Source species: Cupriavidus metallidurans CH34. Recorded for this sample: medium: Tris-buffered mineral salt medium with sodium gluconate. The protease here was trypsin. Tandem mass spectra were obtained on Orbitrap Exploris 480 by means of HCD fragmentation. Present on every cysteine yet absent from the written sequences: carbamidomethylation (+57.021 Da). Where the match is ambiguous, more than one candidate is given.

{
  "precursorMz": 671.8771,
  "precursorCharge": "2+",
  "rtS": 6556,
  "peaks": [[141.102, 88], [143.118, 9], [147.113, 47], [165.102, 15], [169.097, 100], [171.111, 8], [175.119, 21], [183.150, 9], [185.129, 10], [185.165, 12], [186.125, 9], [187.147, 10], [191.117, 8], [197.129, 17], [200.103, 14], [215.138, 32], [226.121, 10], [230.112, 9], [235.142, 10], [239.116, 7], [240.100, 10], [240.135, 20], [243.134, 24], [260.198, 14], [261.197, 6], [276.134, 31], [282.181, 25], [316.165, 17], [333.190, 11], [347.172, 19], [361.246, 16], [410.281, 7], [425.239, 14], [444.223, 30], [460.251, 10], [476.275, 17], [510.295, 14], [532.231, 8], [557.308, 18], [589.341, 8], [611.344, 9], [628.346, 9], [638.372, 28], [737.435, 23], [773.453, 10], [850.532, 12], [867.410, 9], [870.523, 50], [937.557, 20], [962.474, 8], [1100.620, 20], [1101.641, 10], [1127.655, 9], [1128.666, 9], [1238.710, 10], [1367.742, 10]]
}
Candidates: {"ELYSLVHQVVR": "99%"}
PTMs: none | Elemental formula: C61H99N17O17 | Precursor mass error: -0.6 ppm | Explained intensity: 18% | Cleavages seen: 6 of 10 | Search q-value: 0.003 | Protein match: Cell division protein FtsA (ftsA, Q1LIN0) | Taxon: Cupriavidus metallidurans | Precursor neutral mass: 1341.740 Da | Peptide ends: one end was not made by the enzyme | Order taken from the database: E1-L2, H7-V10
Interpreted peaks: y1+ at 175.119 | a2+ at 215.138 | b2+ at 243.134 | y5+ at 638.372 | y6+ at 737.435 | y7+ at 850.532 | y8+ at 937.557 | y9+ at 1100.620